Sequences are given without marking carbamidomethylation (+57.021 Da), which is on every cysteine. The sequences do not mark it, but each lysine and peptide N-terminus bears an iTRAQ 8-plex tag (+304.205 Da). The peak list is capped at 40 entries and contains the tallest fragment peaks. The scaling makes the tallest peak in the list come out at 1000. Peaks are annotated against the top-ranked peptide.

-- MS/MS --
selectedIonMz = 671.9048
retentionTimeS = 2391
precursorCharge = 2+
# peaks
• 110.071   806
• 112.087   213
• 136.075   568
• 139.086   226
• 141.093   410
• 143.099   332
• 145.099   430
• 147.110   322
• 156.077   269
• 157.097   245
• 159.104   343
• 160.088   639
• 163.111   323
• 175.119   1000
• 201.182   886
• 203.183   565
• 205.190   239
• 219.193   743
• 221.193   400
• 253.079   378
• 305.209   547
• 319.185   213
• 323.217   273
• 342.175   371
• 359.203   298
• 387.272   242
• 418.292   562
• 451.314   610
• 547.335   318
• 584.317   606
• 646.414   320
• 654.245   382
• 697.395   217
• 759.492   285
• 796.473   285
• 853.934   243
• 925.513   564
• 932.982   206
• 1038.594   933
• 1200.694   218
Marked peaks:
y1 175.12
y3 359.20
y5 584.32
y6 697.40
y7 796.47
y8 925.51
b1 418.29
b2 547.34
b3 646.41
b4 759.49
y3-NH3 342.18
imm R-NH3 112.09
Likeliest peptide: LEVIPQPSR
Assignment confidence: 99%
PTMs: only the fixed ones | Chemical formula: C53[13C]7H103N16[15N]O17 | Mass error: +2.0 ppm | Bonds covered: 6 of 8 | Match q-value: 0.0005 | Source protein: Beta-1,3-glucan binding protein (C7M84_011250, A0A423T1V1) | Precursor neutral mass: 1341.795 Da

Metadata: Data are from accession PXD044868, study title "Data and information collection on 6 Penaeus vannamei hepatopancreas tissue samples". Organism(s): Penaeus vannamei. Experimental condition: material: hepatopancreas; treatment: white spot syndrome virus infection; time: 12 h post infection. Peptides were produced with trypsin as the protease. Note that the instrument was Q Exactive HF.